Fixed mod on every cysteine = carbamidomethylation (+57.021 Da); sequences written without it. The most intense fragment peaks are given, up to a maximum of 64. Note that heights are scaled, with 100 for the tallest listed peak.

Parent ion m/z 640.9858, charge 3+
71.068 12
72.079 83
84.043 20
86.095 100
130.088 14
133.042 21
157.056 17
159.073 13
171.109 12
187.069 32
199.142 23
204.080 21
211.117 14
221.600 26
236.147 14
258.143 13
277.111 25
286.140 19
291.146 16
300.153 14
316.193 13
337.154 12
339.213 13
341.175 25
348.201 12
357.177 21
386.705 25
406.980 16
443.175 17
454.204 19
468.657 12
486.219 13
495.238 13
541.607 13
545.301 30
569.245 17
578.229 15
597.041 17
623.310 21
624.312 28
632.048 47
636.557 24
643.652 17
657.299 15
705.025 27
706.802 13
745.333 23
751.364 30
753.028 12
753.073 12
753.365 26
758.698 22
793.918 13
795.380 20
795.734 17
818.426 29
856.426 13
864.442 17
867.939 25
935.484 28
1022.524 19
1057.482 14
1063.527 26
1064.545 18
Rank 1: ADVAEVCIQALQFEEAK
P(correct): 99%
PTMs: only the fixed ones; Explained intensity: 39%; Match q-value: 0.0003; Order not shown by the fragments: A1-D2, V6-C7, F13-K17
Identified fragments: 86.095 Imm-L/I | 72.079 Imm-V | 187.069 b2 | 751.364 y6 | 935.484 y8 | 1063.527 y9 | 867.939 y15^2 | 745.333 b7 | 357.177 b4 | 133.042 Imm-C(cam) | 623.310 y5 | 84.043 Imm-E-H2O | 286.140 b3 | 864.442 y7 | 1057.482 b10 | 300.153 internal VAE | 130.088 y1-NH3 | 258.143 a3 | 486.219 b5

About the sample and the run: Biological source: Morus alba. Sample conditions: material: suspension culture cells; extract: total protein, phenol extraction, tryptic digest. Digest: trypsin. Run on 6550 iFunnel Q-TOF LC/MS, fragmented with CID.